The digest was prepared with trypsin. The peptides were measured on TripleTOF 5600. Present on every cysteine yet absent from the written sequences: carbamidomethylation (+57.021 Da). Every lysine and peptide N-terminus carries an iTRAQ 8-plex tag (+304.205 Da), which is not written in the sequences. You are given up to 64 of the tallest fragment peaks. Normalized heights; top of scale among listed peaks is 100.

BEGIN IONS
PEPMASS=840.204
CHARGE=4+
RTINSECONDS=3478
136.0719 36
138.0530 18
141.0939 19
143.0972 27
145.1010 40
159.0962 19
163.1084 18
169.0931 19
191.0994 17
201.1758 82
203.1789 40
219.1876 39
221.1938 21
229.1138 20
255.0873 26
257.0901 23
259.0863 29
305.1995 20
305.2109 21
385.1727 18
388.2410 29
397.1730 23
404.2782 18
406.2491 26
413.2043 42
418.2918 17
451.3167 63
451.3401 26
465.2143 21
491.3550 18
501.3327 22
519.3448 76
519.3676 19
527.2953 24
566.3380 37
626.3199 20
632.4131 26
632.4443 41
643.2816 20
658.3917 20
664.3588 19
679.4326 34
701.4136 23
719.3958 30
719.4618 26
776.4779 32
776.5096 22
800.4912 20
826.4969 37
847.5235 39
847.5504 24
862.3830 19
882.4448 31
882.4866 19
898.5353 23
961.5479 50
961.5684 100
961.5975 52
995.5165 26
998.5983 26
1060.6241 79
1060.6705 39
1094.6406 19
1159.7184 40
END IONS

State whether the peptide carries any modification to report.
Negative.

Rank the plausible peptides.
TLLSGANVVYNGNPLSDLNLTAFLDK
Assignment confidence: confident

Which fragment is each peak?
| m/z | ion |
|---|---|
| 451.3167 | y1 |
| 566.3380 | y2 |
| 679.4326 | y3 |
| 826.4969 | y4 |
| 998.5983 | y6 |
| 961.5479 | y15++ |
| 519.3448 | b2 |
| 719.4618 | b4 |
| 776.4779 | b5 |
| 847.5235 | b6 |
| 961.5684 | b7 |
| 1060.6241 | b8 |
| 1159.7184 | b9 |
| 1094.6406 | y7-NH3 |
| 501.3327 | b2-H2O |
| 491.3550 | a2 |
| 413.2043 | internal PLSD |
| 305.2109 | intact tag |

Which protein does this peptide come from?
CCAAT/enhancer-binding protein zeta (DS421_19g648130, A0A6B9V9F3), residues 763 to 788; the same sequence is also encoded elsewhere (other genes: 1).

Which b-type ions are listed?
b2, b4, b5, b6, b7, b8 and b9.